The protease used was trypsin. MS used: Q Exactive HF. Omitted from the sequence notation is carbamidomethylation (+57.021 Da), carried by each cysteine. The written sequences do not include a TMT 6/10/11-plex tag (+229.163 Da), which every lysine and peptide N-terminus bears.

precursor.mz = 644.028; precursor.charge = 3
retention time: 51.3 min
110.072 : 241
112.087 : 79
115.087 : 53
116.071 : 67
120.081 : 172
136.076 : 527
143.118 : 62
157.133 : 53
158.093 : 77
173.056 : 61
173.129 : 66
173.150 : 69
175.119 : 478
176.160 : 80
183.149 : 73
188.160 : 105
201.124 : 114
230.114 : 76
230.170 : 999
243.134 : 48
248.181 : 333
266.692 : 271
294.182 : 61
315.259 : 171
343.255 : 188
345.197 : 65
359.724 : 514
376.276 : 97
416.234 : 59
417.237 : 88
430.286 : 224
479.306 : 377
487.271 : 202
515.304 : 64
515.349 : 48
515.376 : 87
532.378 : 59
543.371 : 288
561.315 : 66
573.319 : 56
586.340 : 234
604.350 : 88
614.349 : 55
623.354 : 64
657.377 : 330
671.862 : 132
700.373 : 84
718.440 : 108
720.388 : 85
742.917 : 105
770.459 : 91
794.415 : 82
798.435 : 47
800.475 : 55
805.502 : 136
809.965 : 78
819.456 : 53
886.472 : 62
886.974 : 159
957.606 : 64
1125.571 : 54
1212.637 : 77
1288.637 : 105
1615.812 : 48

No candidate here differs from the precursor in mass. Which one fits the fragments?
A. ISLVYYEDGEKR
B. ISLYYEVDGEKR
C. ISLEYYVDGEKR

A, which is ISLVYYEDGEKR.

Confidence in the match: 99%
Labelled peaks:
112.087	imm R-NH3
136.076	imm Y
158.093	y1-NH3
175.119	y1
230.170	whole tag
266.692	y2^2
315.259	a1
343.255	b1
359.724	y4^2
417.237	y5^2
430.286	b2
515.349	y2-NH3
515.376	a3
532.378	y2
543.371	b3
718.440	y4
794.415	y11^2
805.502	b5
1125.571	y7
1212.637	b8
1288.637	y8